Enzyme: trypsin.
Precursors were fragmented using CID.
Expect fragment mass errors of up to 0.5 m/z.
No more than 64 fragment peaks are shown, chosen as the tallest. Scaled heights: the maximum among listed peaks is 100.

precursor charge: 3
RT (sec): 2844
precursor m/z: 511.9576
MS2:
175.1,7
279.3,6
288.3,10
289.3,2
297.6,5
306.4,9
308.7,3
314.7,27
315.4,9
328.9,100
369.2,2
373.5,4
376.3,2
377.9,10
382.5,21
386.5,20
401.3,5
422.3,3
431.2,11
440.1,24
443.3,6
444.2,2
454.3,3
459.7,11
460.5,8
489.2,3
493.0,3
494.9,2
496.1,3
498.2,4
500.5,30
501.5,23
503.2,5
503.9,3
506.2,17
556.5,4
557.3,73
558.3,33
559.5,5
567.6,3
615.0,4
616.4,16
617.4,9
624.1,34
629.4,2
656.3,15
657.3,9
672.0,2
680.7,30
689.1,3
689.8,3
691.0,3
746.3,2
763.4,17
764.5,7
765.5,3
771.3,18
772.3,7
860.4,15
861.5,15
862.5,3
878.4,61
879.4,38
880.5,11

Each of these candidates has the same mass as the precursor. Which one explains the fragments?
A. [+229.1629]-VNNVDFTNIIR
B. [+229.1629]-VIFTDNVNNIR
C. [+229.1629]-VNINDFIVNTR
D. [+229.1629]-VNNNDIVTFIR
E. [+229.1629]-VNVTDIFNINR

Option A: [+229.1629]-VNNVDFTNIIR. Match counts for b and y ions: 15 for A, 6 for B, 5 for C, 6 for D and 4 for E.

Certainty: very high, 99%
Ion assignments: y1+ (175.1), y2+ (288.3), y5++ (308.7), b4++ or b1+ (328.9), y6++ (382.5), b5++ (386.5), y3+ (401.3), y7++ (440.1), b2+ (443.3), b2+ 13C (444.2), b6++ (459.7), y8++ (489.2), y4-NH3+ (498.2), prec-H2O+++ (506.2), b3+ (557.3), b3+ 13C (558.3), y5+ (616.4), y5+ 13C (617.4), b9++ (624.1), b4+ (656.3), b10++ (680.7), y6+ (763.4), y6+ 13C (764.5), b5+ (771.3), b5+ 13C (772.3), y7-H2O+ (860.4), y7+ (878.4), y7+ 13C (879.4)